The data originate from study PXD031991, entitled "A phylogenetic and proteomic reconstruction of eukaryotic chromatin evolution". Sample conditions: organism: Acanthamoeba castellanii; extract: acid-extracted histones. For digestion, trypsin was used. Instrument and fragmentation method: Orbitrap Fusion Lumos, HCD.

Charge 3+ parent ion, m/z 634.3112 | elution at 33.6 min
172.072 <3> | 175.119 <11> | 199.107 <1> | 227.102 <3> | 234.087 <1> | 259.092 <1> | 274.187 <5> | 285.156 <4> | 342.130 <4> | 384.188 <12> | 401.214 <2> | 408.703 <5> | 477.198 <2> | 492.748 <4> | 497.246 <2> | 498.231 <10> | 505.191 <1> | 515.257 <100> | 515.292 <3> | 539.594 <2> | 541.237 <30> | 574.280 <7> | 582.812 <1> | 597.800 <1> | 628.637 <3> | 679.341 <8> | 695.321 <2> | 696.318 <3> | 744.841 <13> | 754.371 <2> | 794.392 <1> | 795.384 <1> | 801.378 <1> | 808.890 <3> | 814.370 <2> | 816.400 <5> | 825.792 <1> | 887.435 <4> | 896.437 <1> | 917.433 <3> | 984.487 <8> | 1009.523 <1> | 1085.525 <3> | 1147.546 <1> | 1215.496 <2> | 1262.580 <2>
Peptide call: NGLKPEDYPAHFEEVR
Confidence in the match: 0.99
PTMs: none
Calculated monoisotopic mass: 1899.9115 Da
Error: +0.1 ppm
Intensity explained: 37%
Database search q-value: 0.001
Protein: Large ribosomal subunit protein uL18 (rpl18p, A0A060HR24)
Position in protein: 167-182
Measured neutral mass: 1899.912 Da
Residues whose order the peaks leave open: N1-G2, F12-E14
Explained peaks: 175.119 [y1]; 274.187 [y2]; 679.341 [y5]; 816.400 [y6]; 408.703 [y6²⁺]; 887.435 [y7]; 984.487 [y8]; 492.748 [y8²⁺]; 1147.546 [y9]; 574.280 [y9²⁺]; 1262.580 [y10]; 696.318 [y11²⁺]; 744.841 [y12²⁺]; 808.890 [y13²⁺]; 539.594 [y13³⁺]; 172.072 [b2]; 285.156 [b3]; 754.371 [b7]; 917.433 [b8]; 1085.525 [b10]; 814.370 [b14²⁺]; 628.637 [p-NH3³⁺]; 342.130 [internal-PED]; 505.191 [internal-PEDY]